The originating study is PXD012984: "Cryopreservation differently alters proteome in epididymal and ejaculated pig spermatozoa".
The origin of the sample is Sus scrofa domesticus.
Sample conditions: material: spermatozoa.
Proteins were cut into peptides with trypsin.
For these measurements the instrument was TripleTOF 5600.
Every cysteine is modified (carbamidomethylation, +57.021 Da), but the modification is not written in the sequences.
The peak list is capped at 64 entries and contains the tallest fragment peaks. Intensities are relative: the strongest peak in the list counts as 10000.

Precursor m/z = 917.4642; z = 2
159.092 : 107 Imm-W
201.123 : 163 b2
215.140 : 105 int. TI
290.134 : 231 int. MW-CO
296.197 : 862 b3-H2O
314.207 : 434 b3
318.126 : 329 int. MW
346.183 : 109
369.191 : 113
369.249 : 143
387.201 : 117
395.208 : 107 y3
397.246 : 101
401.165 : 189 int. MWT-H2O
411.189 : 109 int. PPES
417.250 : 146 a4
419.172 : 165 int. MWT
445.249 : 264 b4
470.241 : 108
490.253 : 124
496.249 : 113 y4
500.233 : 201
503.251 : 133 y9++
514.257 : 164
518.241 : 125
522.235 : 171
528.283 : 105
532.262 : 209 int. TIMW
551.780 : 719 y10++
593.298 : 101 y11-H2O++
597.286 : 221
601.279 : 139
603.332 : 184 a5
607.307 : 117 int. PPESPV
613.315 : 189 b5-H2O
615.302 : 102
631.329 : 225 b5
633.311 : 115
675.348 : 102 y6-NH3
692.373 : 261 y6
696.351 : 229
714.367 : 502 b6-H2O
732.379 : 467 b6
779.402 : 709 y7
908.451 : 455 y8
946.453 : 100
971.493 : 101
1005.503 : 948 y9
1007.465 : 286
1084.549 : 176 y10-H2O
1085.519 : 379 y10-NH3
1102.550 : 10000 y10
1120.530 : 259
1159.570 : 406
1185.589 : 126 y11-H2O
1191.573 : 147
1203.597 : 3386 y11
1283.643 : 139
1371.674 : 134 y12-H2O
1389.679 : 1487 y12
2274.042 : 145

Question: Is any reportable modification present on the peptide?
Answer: The answer is no.

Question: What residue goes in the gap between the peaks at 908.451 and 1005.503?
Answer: A difference of 97.052 is observed; it matches proline (P), residue mass 97.053.

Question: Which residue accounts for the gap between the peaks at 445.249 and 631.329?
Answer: With a residue mass of 186.079, tryptophan (W) matches the gap of 186.080.

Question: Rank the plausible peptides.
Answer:
* VTIMWTPPESPVTGYR | firm, 99%

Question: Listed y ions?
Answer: y3, y4, y6, y7, y8, y9, y10, y11 and y12.

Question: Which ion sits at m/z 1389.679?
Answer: The identity of the m/z 1389.679 peak is y12: the last 12 residues (WTPPESPVTGYR), charge 1+.

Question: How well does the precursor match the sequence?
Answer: Compared with the calculated m/z (917.4638), the error amounts to +0.4 ppm.